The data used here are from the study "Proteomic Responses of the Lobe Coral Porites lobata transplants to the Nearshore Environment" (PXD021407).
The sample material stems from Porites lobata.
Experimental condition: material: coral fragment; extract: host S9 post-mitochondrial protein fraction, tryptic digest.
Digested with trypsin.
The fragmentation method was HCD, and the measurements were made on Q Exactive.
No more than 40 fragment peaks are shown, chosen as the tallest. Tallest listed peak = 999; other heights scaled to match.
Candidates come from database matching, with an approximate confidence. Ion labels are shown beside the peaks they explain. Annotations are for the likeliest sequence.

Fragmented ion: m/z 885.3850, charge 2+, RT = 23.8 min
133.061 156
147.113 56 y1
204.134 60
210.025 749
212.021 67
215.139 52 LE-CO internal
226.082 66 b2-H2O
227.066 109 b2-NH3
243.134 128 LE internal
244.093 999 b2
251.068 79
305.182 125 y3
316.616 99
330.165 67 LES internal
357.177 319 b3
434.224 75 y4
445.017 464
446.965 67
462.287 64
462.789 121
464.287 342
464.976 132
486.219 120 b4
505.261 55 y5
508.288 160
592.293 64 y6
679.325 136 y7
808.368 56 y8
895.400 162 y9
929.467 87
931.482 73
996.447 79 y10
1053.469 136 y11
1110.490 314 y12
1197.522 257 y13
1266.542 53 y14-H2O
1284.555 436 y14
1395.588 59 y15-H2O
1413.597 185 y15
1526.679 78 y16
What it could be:
1) DQLESSGGTSESSAEGTK | confident
Modified residues: none
Calculated mass: 1768.7599 Da
Mass error: -2.5 ppm
Protein's organism: Porites lobata
Order not shown by the fragments: D1-Q2, G16-T17